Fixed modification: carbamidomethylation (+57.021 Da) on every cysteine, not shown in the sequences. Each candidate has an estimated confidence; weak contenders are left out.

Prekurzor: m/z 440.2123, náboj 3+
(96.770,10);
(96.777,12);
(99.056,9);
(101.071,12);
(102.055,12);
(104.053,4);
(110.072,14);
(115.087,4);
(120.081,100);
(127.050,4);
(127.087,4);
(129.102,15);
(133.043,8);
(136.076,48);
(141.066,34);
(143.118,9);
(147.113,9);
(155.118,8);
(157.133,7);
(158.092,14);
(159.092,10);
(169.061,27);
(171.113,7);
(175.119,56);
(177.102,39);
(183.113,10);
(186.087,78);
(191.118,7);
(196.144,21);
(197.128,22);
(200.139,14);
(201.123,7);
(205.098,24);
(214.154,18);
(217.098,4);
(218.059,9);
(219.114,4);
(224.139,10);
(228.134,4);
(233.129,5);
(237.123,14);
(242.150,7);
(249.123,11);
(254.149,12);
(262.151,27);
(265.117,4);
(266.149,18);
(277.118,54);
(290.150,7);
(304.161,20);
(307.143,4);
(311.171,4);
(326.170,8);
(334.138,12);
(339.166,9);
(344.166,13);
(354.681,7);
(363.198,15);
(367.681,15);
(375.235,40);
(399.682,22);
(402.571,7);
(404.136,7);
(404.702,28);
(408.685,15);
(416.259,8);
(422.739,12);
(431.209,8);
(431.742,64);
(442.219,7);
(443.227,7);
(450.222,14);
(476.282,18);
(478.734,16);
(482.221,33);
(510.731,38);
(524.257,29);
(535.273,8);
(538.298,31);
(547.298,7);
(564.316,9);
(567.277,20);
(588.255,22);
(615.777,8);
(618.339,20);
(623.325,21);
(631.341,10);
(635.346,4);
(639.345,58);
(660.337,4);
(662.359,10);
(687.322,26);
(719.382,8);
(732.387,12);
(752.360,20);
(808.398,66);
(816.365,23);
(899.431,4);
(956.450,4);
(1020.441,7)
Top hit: ANIGFEVM[+15.9949]HER
Estimated probability: 0.50
Alternatives: ANLGFEVM[+15.9949]HER (0.50)
The sequence fits with Ile and with Leu.
Measured neutral mass: 1317.615 Da
Peak assignments under the best match: 102.055: imm. E, 104.053: imm. M, 110.072: imm. H, 120.081: imm. F, 158.092: a2, 169.061: b2-NH3, 175.119: y1, 186.087: b2, 304.161: y2, 334.138: int GFE, 339.166: b4-NH3, 344.166: y5 2+, 399.682: y6-H2O 2+, 408.685: y6 2+, 450.222: y7-CH4SO 2+, 478.734: y8-CH4SO 2+, 482.221: y7 2+, 510.731: y8 2+, 524.257: y4-CH4SO, 535.273: y9-CH4SO 2+, 567.277: y9 2+, 588.255: y4, 615.777: y10-NH3 2+, 623.325: y5-CH4SO, 687.322: y5, 816.365: y6, 899.431: y7-CH4SO

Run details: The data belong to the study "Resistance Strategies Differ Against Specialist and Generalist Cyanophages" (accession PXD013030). Sample conditions: organism: Synechococcus; treatment: cyanophage infection. Cleaved with trypsin. The measurements used Q Exactive as the mass spectrometer and HCD for fragmentation.